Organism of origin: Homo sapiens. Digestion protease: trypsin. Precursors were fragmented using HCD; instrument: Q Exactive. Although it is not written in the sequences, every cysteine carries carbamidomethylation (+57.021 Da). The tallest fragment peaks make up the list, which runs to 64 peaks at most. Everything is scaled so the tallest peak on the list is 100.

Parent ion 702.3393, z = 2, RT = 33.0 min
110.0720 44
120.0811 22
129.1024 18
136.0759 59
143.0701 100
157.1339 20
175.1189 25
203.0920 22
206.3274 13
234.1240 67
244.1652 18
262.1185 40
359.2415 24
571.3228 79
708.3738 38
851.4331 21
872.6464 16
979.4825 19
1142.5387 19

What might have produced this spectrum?
NFYQE[+14.0157]HPDLAR
Est. probability: 90%

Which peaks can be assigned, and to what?
110.0720	H immonium
120.0811	F immonium
136.0759	Y immonium
175.1189	y1
234.1240	a2
262.1185	b2
359.2415	y3
571.3228	y5
708.3738	y6
851.4331	y7
979.4825	y8
1142.5387	y9

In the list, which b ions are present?
b2.